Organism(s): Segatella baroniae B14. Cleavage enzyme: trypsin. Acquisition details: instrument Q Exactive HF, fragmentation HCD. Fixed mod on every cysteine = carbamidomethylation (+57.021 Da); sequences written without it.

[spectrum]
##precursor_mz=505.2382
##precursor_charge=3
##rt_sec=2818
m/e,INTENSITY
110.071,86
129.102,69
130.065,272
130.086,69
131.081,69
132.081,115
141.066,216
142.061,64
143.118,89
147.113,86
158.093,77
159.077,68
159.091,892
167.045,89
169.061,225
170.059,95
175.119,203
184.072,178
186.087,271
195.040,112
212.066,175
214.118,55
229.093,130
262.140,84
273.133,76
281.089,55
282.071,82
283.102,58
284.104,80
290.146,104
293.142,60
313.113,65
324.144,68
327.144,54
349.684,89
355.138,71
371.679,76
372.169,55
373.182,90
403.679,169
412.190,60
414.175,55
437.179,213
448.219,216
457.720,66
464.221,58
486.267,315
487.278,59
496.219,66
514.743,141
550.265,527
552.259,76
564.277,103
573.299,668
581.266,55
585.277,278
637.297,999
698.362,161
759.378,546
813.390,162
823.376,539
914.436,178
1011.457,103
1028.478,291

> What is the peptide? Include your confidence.
  NNSAVNTDIHWDK | confident, 99%

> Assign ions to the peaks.
110.071 Imm-H, 129.102 y1-H2O, 130.086 y1-NH3, 147.113 y1, 159.091 Imm-W, 212.066 b2-NH3, 229.093 b2, 262.140 y2, 293.142 y4^2, 349.684 y5^2, 448.219 y3, 457.720 y7^2, 514.743 y8^2, 552.259 int DIHW, 564.277 y9^2, 585.277 y4, 698.362 y5, 813.390 y6, 914.436 y7, 1011.457 y8-NH3, 1028.478 y8
Probably co-isolated: ANWSLM(ox)DR, charge 2, m/z 504.73; its peaks: 175.119 y1, 186.087 b2, 290.146 y2, 372.169 b3, 437.179 y3, 550.265 y4, 637.297 y5, 823.376 y6